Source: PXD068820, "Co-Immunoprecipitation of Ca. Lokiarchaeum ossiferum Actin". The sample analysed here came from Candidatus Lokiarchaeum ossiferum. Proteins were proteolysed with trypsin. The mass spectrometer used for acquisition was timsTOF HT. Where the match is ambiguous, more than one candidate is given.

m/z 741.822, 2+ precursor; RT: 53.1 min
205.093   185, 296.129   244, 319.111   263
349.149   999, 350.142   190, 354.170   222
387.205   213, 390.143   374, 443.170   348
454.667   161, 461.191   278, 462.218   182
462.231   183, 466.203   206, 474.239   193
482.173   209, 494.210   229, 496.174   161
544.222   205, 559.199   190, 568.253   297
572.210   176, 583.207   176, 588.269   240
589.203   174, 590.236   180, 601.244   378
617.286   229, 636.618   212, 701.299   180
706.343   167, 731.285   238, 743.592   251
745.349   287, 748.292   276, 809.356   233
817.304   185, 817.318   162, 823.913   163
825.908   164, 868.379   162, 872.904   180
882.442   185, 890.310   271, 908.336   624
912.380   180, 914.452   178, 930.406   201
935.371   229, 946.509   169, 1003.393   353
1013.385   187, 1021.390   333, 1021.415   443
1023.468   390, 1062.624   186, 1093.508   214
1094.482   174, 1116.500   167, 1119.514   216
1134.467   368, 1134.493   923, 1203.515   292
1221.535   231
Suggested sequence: SC(+57.02)AAAGTEC(+57.02)LISGW, high, 99%
Mods: carbamidomethylation on C2 and carbamidomethylation on C9 | Elemental formula: C61H95N17O22S2 | Calculated monoisotopic mass: 1481.6279 Da | Intensity explained: 41% | Source protein: Trypsin (P00761) | Location: 116-129 | Protein's organism: Sus scrofa | Neutral mass: 1481.629 Da
Peaks accounted for: 319.111 = b3 | 349.149 = y3 | 387.205 = int. C(+57.02)LI | 390.143 = b4 | 443.170 = b5-H2O | 462.231 = y4 | 474.239 = int. C(+57.02)LIS | 601.244 = b7-H2O | 748.292 = b8 | 890.310 = b9-H2O | 908.336 = b9 | 1003.393 = b10-H2O | 1021.415 = b10 | 1093.508 = y10 | 1116.500 = b11-H2O | 1134.493 = b11 | 1203.515 = b12-H2O | 1221.535 = b12